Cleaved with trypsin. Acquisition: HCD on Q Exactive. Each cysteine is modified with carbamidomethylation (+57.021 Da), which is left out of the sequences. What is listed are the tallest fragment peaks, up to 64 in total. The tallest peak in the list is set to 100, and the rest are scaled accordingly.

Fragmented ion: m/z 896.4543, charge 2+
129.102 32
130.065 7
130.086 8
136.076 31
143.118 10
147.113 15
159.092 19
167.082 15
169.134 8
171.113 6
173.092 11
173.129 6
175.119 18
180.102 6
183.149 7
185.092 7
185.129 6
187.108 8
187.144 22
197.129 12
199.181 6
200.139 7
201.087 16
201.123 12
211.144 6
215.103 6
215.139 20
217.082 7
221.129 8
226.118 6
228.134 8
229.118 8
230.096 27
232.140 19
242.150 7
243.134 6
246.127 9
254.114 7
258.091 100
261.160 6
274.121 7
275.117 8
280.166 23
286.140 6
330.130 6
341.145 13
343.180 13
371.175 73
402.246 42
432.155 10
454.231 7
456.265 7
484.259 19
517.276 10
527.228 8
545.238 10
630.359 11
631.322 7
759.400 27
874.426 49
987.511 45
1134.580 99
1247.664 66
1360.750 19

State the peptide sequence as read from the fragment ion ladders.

The precursor is at m/z 896.4543, its charge is 2+, and its neutral mass is 1790.894 Da.

y-ion ladder, read starting at the C-terminus, from H2O plus a proton (19.018):
y1 175.119: +156.101 = R
y2 232.140: +57.021 = G
y4 402.246: +170.106 = a gap that fits A + V, or G + L/I (order open)
y5 517.276: +115.030 = D
y6 630.359: +113.083 = L/I
y7 759.400: +129.041 = E
y8 874.426: +115.026 = D
y9 987.511: +113.085 = L/I
y10 1134.580: +147.069 = F
y11 1247.664: +113.084 = L/I
y12 1360.750: +113.086 = L/I
Subtract the last y ion from the whole peptide (MH+): 431.15 = residues not identified by this step

b ions read from the N-terminal end; the starting point is a proton (1.007):
b? 432.155: +431.148 = residues not identified by this step
b? 545.238: +113.083 = L/I

What the steps support is <gap 431.148>LLFLDELD<gap 170.106>GR; they leave the rest open. L stands for leucine or isoleucine, which have the same mass.

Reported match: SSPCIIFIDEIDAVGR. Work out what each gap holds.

- SSPC[Carbamidomethyl]: calculated 431.147, observed 431.148
- AV: calculated 170.106, observed 170.106
The peptide's calculated mass is 1790.887 Da.

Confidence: almost certain
Matched peaks:
175.119,y1
232.140,y2
402.246,y4
517.276,y5
630.359,y6
759.400,y7
874.426,y8
987.511,y9
1134.580,y10
1247.664,y11
1360.750,y12
432.155,b4
545.238,b5
254.114,b3-H2O
527.228,b5-H2O
228.134,AVG internal
286.140,DAV internal
371.175,PCI internal
484.259,PCII internal